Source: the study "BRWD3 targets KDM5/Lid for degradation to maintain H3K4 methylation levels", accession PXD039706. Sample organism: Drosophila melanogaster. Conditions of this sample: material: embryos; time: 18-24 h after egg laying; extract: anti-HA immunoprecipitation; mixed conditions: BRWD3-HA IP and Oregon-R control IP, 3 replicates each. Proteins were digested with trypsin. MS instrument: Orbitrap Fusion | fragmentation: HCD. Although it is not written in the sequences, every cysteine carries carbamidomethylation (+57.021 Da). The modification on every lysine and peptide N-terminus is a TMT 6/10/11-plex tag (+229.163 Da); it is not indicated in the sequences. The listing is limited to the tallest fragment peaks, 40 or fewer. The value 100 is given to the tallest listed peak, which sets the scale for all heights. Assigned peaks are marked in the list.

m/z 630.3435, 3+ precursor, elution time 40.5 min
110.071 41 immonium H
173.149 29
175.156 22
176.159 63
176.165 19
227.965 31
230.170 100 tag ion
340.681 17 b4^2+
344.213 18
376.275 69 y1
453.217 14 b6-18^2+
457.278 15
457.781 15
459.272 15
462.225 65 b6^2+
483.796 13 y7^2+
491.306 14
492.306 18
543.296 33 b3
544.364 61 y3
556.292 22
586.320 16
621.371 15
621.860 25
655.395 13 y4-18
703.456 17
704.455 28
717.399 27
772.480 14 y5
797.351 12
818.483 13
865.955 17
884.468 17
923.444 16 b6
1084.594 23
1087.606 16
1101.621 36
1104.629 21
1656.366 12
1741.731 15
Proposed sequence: TPDHQDPPVEPAK (99%)
Modified residues: only the fixed ones
Calculated mass: 1888.0096 Da
Precursor error: -0.5 ppm
Bond coverage: 6 of 12
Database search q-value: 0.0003
Source protein: Large ribosomal subunit protein uL30m (mRpL30, Q8SYI9)
Precursor neutral mass: 1888.009 Da